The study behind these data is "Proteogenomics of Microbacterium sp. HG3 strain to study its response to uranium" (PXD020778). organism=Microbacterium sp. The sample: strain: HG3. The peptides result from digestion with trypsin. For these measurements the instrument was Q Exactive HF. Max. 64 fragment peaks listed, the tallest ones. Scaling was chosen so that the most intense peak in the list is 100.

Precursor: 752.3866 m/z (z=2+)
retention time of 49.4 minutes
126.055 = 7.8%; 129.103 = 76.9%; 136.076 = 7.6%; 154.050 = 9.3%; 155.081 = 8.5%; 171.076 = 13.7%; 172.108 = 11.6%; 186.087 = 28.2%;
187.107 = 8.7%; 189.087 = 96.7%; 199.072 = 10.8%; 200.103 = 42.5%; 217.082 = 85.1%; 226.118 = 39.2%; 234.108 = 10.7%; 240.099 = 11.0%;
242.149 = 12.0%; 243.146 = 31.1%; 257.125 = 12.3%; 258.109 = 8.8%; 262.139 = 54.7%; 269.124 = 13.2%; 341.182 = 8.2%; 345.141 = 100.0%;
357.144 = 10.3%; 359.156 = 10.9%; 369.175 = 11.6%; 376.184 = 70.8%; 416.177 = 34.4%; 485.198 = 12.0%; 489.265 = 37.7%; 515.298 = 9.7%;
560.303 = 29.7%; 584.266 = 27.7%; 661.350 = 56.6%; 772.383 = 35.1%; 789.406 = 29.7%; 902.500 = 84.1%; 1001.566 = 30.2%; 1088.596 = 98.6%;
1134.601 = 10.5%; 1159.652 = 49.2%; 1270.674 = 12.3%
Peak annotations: y2 +KD at 262.139, y3 +N at 376.184, y4 +L at 489.265, y5 +A at 560.303, y6 +T at 661.350, y7 +Q at 789.406, y8 +L at 902.500, y9 +V at 1001.566, y10 +S at 1088.596, b2 +SE at 217.082, b3 +Q at 345.141, b4 +A at 416.177, y3-NH3 at 359.156, y7-NH3 at 772.383, y12-NH3 at 1270.674, b2-H2O at 199.072, b5-H2O at 485.198, b6-H2O at 584.266, a2 at 189.087, internal-QA-CO at 172.108, internal-SV at 187.107, internal-QA at 200.103, internal-EQ-H2O at 240.099, internal-LQ at 242.149, internal-NK at 243.146, internal-EQ at 258.109
Ranked matches:
1. SEQASVLQTALNKD (prob. 99%)
Modifications: none
Elemental formula: C62H106N18O25
Calculated monoisotopic mass: 1502.7577 Da
Precursor mass error: +0.7 ppm
Bonds covered: 11 of 13
Neutral mass: 1502.759 Da